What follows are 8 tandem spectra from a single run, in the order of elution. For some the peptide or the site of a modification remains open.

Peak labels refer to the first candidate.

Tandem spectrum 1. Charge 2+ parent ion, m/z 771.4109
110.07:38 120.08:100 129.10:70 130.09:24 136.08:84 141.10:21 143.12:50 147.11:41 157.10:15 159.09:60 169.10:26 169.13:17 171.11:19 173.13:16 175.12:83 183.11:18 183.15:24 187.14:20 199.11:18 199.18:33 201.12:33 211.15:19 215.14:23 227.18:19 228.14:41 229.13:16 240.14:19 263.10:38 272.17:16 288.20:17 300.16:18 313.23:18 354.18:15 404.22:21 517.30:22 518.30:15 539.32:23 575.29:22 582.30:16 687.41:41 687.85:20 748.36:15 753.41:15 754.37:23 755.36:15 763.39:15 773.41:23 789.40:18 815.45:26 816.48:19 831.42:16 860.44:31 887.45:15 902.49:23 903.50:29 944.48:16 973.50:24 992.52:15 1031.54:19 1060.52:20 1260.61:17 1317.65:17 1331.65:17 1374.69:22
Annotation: 175.12: y_1 +R, 575.29: y_4 +WVS[Formyl], 789.40: y_6 +VD, 860.44: y_7 +A, 973.50: y_8 +L, 1060.52: y_9 +S, 1260.61: y_11 +AE, 1331.65: y_12 +A, 211.15: b_2 +LP, 753.41: b_8, 183.15: a_2, 240.14: internal PAA, 159.09: imm. W
Best candidate: LPAAESLAVDWVS[Formyl]R
Confidence in the match: 0.85
Next best: none of these (0.15)
Calculated mass: 1540.7886 Da

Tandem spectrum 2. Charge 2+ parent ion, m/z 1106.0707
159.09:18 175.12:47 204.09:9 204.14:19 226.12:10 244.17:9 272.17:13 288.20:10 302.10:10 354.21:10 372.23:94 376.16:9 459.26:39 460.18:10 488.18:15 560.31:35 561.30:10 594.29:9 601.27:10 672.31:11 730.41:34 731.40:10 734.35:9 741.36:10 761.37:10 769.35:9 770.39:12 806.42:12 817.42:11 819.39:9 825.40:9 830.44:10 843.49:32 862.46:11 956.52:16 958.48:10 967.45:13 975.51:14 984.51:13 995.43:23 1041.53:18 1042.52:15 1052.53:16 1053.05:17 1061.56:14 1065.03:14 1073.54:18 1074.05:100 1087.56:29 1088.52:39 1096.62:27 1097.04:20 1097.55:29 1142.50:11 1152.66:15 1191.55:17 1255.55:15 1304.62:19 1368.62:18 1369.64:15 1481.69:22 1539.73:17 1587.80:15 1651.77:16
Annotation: 204.14: y_2 +GK, 372.23: y_4 +PA, 459.26: y_5 +S, 560.31: y_6 +T, 730.41: y_8 +GI, 843.49: y_9 +L, 302.10: b_3 +DEG, 488.18: b_4 +W, 601.27: b_5 +L, 672.31: b_6 +A, 995.43: b_8 +EH[Carbamidomethyl], 1255.55: b_10 +M[Oxidation]L, 1368.62: b_11 +I, 1481.69: b_12 +L, 741.36: b_12^2+, 975.51: y_18-NH3^2+, 1191.55: b_10-CH4SO, 817.42: b_14-H2O^2+, 1097.04: precursor-H2O^2+, 1097.55: precursor-NH3^2+, 226.12: internal PAG, 159.09: imm. W
Best candidate: DEGWLAEH[Carbamidomethyl]M[Oxidation]LILGITSPAGK
Confidence in the match: 0.60
Next best: DEGWLAE[Carbamidomethyl]HM[Oxidation]LILGITSPAGK (0.15); none of these (0.25)
These differ only in where the modification sits.

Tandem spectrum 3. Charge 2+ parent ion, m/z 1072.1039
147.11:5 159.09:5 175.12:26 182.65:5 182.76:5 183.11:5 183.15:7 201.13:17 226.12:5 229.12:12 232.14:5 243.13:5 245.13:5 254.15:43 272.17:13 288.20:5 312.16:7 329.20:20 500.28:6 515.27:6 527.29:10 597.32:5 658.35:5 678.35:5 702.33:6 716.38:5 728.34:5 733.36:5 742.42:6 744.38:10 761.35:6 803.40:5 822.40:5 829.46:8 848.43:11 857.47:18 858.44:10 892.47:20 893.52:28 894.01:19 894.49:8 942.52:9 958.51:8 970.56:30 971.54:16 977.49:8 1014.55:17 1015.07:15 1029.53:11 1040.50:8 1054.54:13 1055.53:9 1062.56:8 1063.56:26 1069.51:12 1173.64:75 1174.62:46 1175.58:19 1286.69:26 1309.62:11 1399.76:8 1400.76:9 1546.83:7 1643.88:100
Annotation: 175.12: y_1 +R, 232.14: y_2 +G, 329.20: y_3 +P, 678.35: y_6 +YSV, 977.49: y_9 +EAV, 1173.64: y_11 +PV, 1286.69: y_12 +L, 893.52: y_16^2+, 229.12: b_2 +DL, 500.28: b_4 +EK[Methyl], 597.32: b_5 +P, 744.38: b_6 +F, 857.47: b_7 +L, 970.56: b_8 +L, 312.16: y_3-NH3, 201.13: a_2, 254.15: internal VPG
Best candidate: DLEK[Methyl]PFLLPVEAVYSVPGR
Confidence in the match: 0.85
Next best: none of these (0.15)
Calculated mass: 2142.1725 Da

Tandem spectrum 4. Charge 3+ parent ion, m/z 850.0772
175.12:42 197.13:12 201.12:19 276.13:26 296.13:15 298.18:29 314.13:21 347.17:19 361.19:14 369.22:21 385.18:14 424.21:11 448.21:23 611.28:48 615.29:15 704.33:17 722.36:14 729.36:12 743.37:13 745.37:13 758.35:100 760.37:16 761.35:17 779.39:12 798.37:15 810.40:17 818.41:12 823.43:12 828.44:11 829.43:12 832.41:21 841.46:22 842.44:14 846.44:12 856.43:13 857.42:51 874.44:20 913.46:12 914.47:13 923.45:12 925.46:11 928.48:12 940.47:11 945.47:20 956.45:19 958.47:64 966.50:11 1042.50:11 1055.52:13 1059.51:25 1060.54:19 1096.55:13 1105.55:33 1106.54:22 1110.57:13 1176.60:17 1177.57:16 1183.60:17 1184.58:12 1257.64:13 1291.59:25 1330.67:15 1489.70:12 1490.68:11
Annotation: 175.12: y_1 +R, 361.19: y_2 +E[Carbamidomethyl], 448.21: y_3 +S, 611.28: y_4 +Y, 758.35: y_5 +F, 857.42: y_6 +V, 958.47: y_7 +T, 1105.55: y_8 +F, 1176.60: y_9 +A, 1291.59: y_10 +D, 1489.70: y_12 +PT, 276.13: b_3 +AGF, 347.17: b_4 +A, 704.33: b_7 +LDE, 761.35: b_8 +G, 874.44: b_9 +I, 945.47: b_10 +A, 1059.51: b_11 +N, 1257.64: b_13 +PT, 940.47: y_7-H2O, 856.43: b_9-H2O, 1042.50: b_11-NH3, 846.44: a_9, 201.12: internal TV
Best candidate: AGFALDEGIANPTDAFTVFYSE[Carbamidomethyl]R
Confidence in the match: 0.90
Calculated mass: 2547.1918 Da

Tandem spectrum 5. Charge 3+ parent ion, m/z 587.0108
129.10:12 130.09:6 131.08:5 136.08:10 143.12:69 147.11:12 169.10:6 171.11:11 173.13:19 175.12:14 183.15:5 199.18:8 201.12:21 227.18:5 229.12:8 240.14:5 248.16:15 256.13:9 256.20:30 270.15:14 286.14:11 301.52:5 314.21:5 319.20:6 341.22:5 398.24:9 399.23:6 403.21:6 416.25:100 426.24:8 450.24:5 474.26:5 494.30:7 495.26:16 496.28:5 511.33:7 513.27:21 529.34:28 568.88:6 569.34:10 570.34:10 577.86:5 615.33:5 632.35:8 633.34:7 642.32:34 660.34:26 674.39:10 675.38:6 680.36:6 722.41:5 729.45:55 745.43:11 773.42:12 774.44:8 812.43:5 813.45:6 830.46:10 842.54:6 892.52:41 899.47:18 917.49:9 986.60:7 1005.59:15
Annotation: 147.11: y_1 +K, 248.16: y_2 +T, 319.20: y_3 +A, 416.25: y_4 +P, 529.34: y_5 +L, 729.45: y_7 +SL, 842.54: y_8 +L, 986.60: y_10 +GS, 256.13: b_2 +[Carbamidomethyl]-TP, 426.24: b_4 +IG, 513.27: b_5 +S, 660.34: b_6 +F, 773.42: b_7 +L, 830.46: b_8 +G, 917.49: b_9 +S, 129.10: y_1-H2O, 130.09: y_1-NH3, 398.24: y_4-H2O, 399.23: y_4-NH3, 511.33: y_5-H2O, 495.26: b_5-H2O, 642.32: b_6-H2O, 812.43: b_8-H2O, 899.47: b_9-H2O, 131.08: a_1, 341.22: a_3, 632.35: a_6, 745.43: a_7, 143.12: internal IG-CO, 169.10: internal PA, 171.11: internal IG, 173.13: internal SL-CO, 199.18: internal LL-CO, 201.12: internal SL, 227.18: internal LL, 270.15: internal PAT, 314.21: internal LSL
Best candidate: [Carbamidomethyl]-TPIGSFLGSLSLLPATK
Confidence in the match: 0.65
Next best: none of these (0.35)

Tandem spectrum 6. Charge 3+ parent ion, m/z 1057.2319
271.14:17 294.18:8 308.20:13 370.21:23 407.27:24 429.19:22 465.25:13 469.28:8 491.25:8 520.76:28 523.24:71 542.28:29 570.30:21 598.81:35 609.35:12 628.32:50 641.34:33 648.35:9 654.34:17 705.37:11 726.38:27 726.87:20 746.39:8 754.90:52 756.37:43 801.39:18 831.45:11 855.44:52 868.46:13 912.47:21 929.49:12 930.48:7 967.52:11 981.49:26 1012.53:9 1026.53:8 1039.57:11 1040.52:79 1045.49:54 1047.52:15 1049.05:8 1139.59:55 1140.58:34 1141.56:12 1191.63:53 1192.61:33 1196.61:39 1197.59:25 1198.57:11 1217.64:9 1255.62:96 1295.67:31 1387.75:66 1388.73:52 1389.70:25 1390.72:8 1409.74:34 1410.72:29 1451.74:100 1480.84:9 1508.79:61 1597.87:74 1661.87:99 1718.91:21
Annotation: 801.39: y_7, 1045.49: y_9 +PM[Oxidation], 523.24: y_9^2+, 1255.62: y_11 +PL, 628.32: y_11^2+, 1451.74: y_13 +PV, 726.38: y_13^2+, 1661.87: y_15 +PI, 831.45: y_15^2+, 429.19: b_3 +YAH[Carbamidomethyl], 542.28: b_4 +L, 641.34: b_5 +V, 756.37: b_6 +D, 855.44: b_7 +V, 912.47: b_8 +G, 1040.52: b_9 +Q, 520.76: b_9^2+, 1139.59: b_10 +V, 570.30: b_10^2+, 1196.61: b_11 +G, 598.81: b_11^2+, 1295.67: b_12 +V, 648.35: b_12^2+, 1409.74: b_13 +N, 705.37: b_13^2+, 1508.79: b_14 +V, 754.90: b_14^2+, 981.49: y_9-CH4SO, 491.25: y_9-CH4SO^2+, 1191.63: y_11-CH4SO, 1387.75: y_13-CH4SO, 929.49: y_17-NH3^2+, 746.39: b_14-NH3^2+, 1012.53: a_9, 271.14: internal GVN, 294.18: internal PVP, 308.20: internal PIP, 370.21: internal VGVN, 407.27: internal VPIP
Best candidate: YAH[Carbamidomethyl]LVDVGQVGVNVPIPVPLPM[Oxidation]FSFTGSR
Confidence in the match: 0.60
Next best: [Carbamidomethyl]-YAHLVDVGQVGVNVPIPVPLPM[Oxidation]FSFTGSR (0.10); none of these (0.30)
These differ only in where the modification sits.

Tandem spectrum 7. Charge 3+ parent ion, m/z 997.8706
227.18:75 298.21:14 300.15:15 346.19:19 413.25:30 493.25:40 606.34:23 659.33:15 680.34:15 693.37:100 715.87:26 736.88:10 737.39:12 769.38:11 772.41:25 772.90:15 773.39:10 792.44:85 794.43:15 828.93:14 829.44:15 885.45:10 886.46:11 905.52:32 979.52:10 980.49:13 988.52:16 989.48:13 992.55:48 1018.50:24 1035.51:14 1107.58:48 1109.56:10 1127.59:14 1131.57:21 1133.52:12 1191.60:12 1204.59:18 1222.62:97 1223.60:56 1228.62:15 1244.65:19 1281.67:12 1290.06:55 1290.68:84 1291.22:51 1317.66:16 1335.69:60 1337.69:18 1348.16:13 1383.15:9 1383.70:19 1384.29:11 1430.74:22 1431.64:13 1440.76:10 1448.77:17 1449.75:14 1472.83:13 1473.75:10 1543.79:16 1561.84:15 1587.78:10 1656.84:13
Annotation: 346.19: y_3 +GNR, 493.25: y_4 +F, 606.34: y_5 +I, 693.37: y_6 +S, 792.44: y_7 +V, 905.52: y_8 +L, 992.55: y_9 +S, 1107.58: y_10 +D, 1222.62: y_11 +D, 1335.69: y_12 +L, 1448.77: y_13 +L, 1561.84: y_14 +L, 227.18: b_2 +LL, 298.21: b_3 +A, 413.25: b_4 +D, 886.46: b_9, 1430.74: b_14, 715.87: b_14^2+, 1543.79: b_15 +L, 772.41: b_15^2+, 1204.59: y_11-H2O, 1317.66: y_12-H2O, 772.90: y_14-NH3^2+, 1281.67: y_24-NH3^2+, 1035.51: b_20-NH3^2+, 300.15: internal LAD
Best candidate: LLADPTGAFGK[Methyl]ETDLLLDDSLVSIFGNR
Confidence in the match: 0.55
Next best: LLADPTGAFGKE[Methyl]TDLLLDDSLVSIFGNR (0.15); LLADPTGAFGKETD[Methyl]LLLDDSLVSIFGNR (0.10); none of these (0.20)
These differ only in where the modification sits.

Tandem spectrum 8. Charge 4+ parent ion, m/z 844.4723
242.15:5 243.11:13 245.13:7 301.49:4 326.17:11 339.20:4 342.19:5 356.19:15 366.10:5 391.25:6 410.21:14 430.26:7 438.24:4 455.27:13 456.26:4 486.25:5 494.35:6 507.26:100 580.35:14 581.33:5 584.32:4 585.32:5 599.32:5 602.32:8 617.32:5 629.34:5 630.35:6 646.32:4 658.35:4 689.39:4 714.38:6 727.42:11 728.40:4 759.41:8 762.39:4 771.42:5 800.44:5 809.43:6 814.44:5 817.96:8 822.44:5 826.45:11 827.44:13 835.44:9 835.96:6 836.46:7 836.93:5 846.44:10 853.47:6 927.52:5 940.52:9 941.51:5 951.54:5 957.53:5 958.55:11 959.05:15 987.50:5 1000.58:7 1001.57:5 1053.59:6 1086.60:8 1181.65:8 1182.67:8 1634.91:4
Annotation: -
Best candidate: not identified

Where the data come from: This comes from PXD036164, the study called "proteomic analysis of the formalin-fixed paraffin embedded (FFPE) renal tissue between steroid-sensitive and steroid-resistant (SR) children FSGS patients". In terms of species, the sample is from Homo sapiens. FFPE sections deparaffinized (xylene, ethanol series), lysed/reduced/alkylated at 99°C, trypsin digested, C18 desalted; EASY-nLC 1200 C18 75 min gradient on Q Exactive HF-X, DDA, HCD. Sample details: material: kidney biopsy, formalin-fixed paraffin-embedded; clinical group: focal segmental glomerulosclerosis (children). The proteins were cleaved with trypsin. The fragments were produced by HCD.